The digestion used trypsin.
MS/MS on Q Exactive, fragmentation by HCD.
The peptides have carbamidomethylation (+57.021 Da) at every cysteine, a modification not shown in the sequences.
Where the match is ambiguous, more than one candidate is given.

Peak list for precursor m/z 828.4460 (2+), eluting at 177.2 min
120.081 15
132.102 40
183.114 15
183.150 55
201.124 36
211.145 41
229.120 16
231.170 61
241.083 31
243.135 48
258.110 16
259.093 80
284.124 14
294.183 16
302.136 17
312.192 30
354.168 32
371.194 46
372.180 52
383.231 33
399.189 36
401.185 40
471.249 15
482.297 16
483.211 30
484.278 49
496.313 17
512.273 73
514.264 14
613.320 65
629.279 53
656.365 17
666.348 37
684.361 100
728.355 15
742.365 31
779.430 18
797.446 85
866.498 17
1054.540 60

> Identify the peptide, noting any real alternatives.
VSDPITAIQELEEVL [0.99]

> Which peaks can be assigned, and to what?
y1 at 132.102; y2 at 231.170; b3 at 302.136; b4 at 399.189; b5 at 512.273; b6 at 613.320; b7 at 684.361; b8 at 797.446; b10 at 1054.540; y4-H2O at 471.249; b3-H2O at 284.124; b7-H2O at 666.348; b8-H2O at 779.430; a4 at 371.194; a5 at 484.278; a7 at 656.365; internal PI-CO at 183.150; internal EV-CO at 201.124; internal PI at 211.145; internal EV at 229.120; internal EE-H2O at 241.083; internal EL at 243.135; internal QE at 258.110; internal EE at 259.093; internal PIT-H2O at 294.183; internal PIT at 312.192; internal ELE-H2O at 354.168; internal ELE at 372.180; internal PITA at 383.231; internal PITAI at 496.313

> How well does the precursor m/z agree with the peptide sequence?
Error in ppm: +6.6 (calculated m/z 828.4405).